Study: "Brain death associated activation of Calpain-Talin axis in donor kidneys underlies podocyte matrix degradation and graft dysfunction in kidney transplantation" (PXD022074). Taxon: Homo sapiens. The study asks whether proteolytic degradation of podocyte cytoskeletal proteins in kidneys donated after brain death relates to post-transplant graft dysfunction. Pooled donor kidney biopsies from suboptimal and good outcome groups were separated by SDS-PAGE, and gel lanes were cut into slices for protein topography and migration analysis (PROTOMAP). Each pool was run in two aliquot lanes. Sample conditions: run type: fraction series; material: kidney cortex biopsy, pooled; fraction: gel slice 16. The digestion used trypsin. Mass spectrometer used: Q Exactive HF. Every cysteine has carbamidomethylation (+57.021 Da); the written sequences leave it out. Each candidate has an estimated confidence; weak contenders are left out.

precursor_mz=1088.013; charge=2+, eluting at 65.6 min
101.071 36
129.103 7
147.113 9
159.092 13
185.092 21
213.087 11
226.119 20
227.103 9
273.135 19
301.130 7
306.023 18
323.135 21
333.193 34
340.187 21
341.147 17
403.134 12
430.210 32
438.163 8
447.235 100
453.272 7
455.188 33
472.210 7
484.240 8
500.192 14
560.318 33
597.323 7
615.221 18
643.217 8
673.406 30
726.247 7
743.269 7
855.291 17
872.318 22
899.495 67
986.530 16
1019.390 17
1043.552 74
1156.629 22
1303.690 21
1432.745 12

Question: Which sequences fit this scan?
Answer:
1. DPQNCQEFLGSPELINWK 99%

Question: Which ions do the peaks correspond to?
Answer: {"447.24": "y3", "1043.55": "y9", "899.50": "y7", "101.07": "Q immonium", "333.19": "y2", "455.19": "b4", "560.32": "y4", "430.21": "y3-NH3", "673.41": "y5", "1156.63": "y10", "872.32": "b7", "323.14": "b3-H2O", "340.19": "int(PEL)", "185.09": "a2", "1303.69": "y11", "226.12": "int(PQ)", "273.14": "int(NW-CO)", "615.22": "b5", "1019.39": "b8", "341.15": "b3", "855.29": "b7-NH3", "986.53": "y8", "500.19": "int(PQNC)", "159.09": "W immonium", "1432.75": "y12", "213.09": "b2", "227.10": "int(PE)", "147.11": "y1", "438.16": "b4-NH3", "453.27": "int(PELI)", "743.27": "b6", "726.25": "b6-NH3", "129.10": "y1-H2O", "301.13": "int(NW)"}

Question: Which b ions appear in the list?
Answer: b2, b3, b4, b5, b6, b7 and b8.

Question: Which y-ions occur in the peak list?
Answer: y1, y2, y3, y4, y5, y7, y8, y9, y10, y11 and y12.